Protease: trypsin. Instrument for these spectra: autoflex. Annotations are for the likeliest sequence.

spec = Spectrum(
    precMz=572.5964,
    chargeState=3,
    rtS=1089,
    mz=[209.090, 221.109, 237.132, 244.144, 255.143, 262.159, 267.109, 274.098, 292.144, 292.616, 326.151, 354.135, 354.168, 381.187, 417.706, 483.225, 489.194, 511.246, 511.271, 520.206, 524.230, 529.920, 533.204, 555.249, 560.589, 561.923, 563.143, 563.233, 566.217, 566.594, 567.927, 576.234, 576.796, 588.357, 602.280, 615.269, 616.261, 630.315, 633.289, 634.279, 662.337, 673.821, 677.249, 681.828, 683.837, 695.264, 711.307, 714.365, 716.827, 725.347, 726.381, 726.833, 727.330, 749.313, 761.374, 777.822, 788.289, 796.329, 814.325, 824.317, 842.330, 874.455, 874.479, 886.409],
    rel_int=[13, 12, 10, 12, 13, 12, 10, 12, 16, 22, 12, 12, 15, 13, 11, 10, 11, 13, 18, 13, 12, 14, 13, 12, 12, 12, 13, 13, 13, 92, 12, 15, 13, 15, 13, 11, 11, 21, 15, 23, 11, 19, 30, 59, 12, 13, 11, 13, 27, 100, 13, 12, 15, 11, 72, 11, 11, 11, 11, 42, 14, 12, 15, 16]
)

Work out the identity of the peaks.
633.289 is y5, 761.374 is y6 +K, 381.187 is y6^2, 874.455 is y7 +I, 511.271 is y8^2 +F, 681.828 is y11^2 +PDE, 725.347 is y12^2 +S, 267.109 is b2 +EH, 354.135 is b3 +S, 566.217 is b5 +PD, 695.264 is b6 +E, 842.330 is b7 +F, 615.269 is y5-18, 616.261 is y5-17, 716.827 is y12-17^2, 677.249 is b6-18, 824.317 is b7-18, 326.151 is a3, 566.594 is prec-18^3, 489.194 is int. PDEF, 602.280 is int. PDEFI

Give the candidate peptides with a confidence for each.
EHSPDEFIKDEQNK - high